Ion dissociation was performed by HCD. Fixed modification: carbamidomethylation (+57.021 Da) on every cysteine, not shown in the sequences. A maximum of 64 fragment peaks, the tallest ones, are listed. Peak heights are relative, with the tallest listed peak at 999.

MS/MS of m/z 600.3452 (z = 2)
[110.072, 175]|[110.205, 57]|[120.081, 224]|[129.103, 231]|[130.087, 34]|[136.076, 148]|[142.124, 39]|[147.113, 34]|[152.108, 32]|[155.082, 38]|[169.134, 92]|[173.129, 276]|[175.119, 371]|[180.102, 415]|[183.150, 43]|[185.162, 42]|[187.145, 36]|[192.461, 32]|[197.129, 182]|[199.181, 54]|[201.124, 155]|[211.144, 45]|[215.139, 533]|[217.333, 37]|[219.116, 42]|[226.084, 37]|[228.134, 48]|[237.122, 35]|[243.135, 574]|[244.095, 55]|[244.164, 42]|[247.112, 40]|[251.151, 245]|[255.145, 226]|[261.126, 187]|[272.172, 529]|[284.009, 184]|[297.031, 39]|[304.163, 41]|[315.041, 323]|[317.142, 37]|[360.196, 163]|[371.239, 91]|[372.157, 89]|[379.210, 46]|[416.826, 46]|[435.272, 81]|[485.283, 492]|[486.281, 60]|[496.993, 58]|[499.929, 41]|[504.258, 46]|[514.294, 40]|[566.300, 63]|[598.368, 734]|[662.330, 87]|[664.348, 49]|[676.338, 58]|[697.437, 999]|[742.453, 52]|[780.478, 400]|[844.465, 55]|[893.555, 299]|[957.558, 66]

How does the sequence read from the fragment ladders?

For precursor m/z 600.3452 and charge 2+: neutral mass 1198.676 Da.

y series from the C-terminal end, starting value H2O + H+ (19.018):
y1 175.119: +156.101 = R
y2 272.172: +97.053 = P
y3 371.239: +99.067 = V
y4 485.283: +114.044 = N
y5 598.368: +113.085 = L/I
y6 697.437: +99.069 = V
y7 844.465: +147.028 = M(+15.99)
y8 957.558: +113.093 = L/I
Step from the last y ion to MH+: 242.13 = a gap that may be E + L/I, or K + N (this step gives no order)

From these steps alone: [gap 242.13]LM(+15.99)VLNVPR. Leu and Ile weigh the same, so both are written L.

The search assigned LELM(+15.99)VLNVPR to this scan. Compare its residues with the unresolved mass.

The gap of 242.13 is LE, calculated 242.127.
Peptide mass: 1198.674 Da (calculated).

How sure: very high
Peak labels: 697.44 = y6, 598.37 = y5, 243.14 = b2, 215.14 = a2, 272.17 = y2, 485.28 = y4, 780.48 = y7-CH4SO, 175.12 = y1, 893.56 = y8-CH4SO, 255.15 = y2-NH3, 261.13 = int(LM(+15.99)), 197.13 = int(VP), 360.20 = int(LM(+15.99)V), 169.13 = int(VP-CO), 371.24 = y3, 957.56 = y8, 844.47 = y7, 228.13 = int(LN), 219.12 = int(M(+15.99)V-CO), 247.11 = int(M(+15.99)V)